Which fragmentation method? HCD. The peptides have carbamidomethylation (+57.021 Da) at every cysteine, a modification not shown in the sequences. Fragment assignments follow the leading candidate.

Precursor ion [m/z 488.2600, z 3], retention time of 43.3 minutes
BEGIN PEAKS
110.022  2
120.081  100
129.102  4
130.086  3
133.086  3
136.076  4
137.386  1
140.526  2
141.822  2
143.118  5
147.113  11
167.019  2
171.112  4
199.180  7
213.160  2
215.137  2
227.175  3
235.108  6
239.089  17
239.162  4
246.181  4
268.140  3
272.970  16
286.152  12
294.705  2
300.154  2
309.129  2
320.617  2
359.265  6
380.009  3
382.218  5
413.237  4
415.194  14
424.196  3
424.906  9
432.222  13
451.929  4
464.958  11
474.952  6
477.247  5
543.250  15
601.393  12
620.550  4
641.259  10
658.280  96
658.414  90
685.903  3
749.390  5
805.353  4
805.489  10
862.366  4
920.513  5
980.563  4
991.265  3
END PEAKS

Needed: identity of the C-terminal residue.
Lysine [K].

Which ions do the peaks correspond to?
147.113: y1
246.181: y2
359.265: y3
601.393: y5
658.414: y6
805.489: y7
920.513: y8
286.152: b2
415.194: b3
543.250: b4
658.280: b5
805.353: b6
862.366: b7
129.102: y1-H2O
130.086: y1-NH3
268.140: b2-H2O
641.259: b5-NH3
143.118: int GI-CO
171.112: int GI
213.160: int IV
300.154: int GIE
413.237: int GIEI
120.081: imm(F)

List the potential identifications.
{"REEQDFGIEIVK": "90%"}